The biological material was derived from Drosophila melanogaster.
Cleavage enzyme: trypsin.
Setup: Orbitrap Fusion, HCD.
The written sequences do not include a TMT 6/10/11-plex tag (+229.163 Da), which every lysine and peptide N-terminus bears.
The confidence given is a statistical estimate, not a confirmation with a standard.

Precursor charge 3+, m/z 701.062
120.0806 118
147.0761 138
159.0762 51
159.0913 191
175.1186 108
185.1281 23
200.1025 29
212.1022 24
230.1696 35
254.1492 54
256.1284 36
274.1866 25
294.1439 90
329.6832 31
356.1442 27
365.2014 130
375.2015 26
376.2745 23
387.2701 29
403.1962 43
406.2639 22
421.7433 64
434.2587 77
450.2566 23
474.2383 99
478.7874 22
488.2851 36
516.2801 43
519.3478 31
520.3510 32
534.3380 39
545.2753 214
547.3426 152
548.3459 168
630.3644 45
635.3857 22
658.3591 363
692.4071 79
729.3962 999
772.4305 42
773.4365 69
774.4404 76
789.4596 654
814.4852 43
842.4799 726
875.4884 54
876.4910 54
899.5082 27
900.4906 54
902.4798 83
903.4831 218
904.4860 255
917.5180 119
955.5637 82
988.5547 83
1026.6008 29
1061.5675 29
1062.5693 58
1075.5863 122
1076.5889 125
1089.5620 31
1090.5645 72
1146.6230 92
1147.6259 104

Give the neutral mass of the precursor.
Mass (neutral) 2100.164 Da, computed as (m/z − 1.00728) × 3.

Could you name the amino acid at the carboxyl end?
R (arginine).

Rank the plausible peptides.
{"EDAIALLASAQPGTFLVR": "90%"}

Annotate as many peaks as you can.
175.1186 [y_1], 274.1866 [y_2], 387.2701 [y_3], 534.3380 [y_4], 635.3857 [y_5], 692.4071 [y_6], 789.4596 [y_7], 917.5180 [y_8], 988.5547 [y_9], 1075.5863 [y_10], 1146.6230 [y_11], 814.4852 [y_16^2], 474.2383 [b_2], 545.2753 [b_3], 658.3591 [b_4], 729.3962 [b_5], 842.4799 [b_6], 955.5637 [b_7], 1026.6008 [b_8], 772.4305 [y_7-NH3], 899.5082 [y_8-H2O], 900.4906 [y_8-NH3], 450.2566 [y_8-H2O^2], 630.3644 [a_4], 159.0762 [internal AS], 185.1281 [internal AI], 200.1025 [internal AQ], 256.1284 [internal PGT], 403.1962 [internal PGTF], 516.2801 [internal PGTFL], 120.0806 [immonium F], 230.1696 [whole tag], 1076.5889 [y_10+i], 1147.6259 [y_11+i]

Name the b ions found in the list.
b2, b3, b4, b5, b6, b7 and b8.

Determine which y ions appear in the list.
y1, y2, y3, y4, y5, y6, y7, y8, y9, y10, y11 and y16.

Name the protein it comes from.
Blistery, isoform A (by, Q9VHC3), residues 466 to 483; number of other genes with the same peptide: 1.

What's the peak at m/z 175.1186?
The ion observed at m/z 175.1186 is y_1. It represents the last residue (R), charge 1+.